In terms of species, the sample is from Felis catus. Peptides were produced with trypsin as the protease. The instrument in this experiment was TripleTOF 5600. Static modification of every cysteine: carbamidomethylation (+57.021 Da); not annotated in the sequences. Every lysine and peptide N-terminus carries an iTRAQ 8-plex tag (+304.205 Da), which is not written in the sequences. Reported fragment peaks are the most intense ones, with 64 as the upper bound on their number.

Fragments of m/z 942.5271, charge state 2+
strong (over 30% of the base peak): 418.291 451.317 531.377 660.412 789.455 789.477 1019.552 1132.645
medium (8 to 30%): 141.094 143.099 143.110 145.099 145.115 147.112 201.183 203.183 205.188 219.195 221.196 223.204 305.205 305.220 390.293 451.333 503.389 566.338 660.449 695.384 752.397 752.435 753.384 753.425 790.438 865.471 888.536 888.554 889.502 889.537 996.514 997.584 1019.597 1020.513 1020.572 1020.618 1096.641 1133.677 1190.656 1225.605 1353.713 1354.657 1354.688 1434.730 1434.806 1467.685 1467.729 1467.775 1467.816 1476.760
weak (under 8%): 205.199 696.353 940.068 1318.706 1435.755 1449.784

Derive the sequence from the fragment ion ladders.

The 2+ precursor ion, m/z 942.5271, has neutral mass 1883.040 Da.

y ions in order from the C-terminus, measured from water plus a proton (19.018):
y1 451.317: +432.299 = K(+304.21)
y2 566.338: +115.021 = D
y3 695.384: +129.046 = E
y4 752.397: +57.013 = G
y5 865.471: +113.074 = L/I
y6 996.514: +131.043 = M
Step from the final y ion to the whole peptide (MH+): 887.53 = a gap of unknown composition

b ladder (N-terminus first), start = proton (1.007):
b1 418.291: +417.284 = L/I with the terminal +304.21
b2 531.377: +113.086 = L/I
b3 660.412: +129.035 = E
b5 888.536: +228.124 = a gap, perhaps D + L/I, or E + V
b7 1132.645: +244.109 = a gap, perhaps F + P, or L/I + M
b(n) 1318.706: +186.061 = a gap, perhaps W, or A + D, or E + G
Interval from the last b ion to the full peptide (MH+ less H2O): 547.33 = a gap, perhaps D + K(+304.21)

The steps fix LLE{228.124}MLGEDK, where a mass stands for residues that they leave open. Leu and Ile weigh the same, so both are written L.

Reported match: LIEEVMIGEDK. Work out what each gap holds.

Gap 228.124 -> EV (228.111)
The whole peptide comes to 1883.054 Da, against 1883.040 measured.

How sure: 99%
Fragment matches: a1 at 390.293; b1 at 418.291; y1 at 451.317; a2 at 503.389; b2 at 531.377; y2 at 566.338; b3 at 660.412; y3 at 695.384; y4 at 752.397; b4 at 789.477; y5 at 865.471; b5 at 888.536; y6 at 996.514; b6 at 1019.552; b7 at 1132.645; b9 at 1318.706; y9 at 1353.713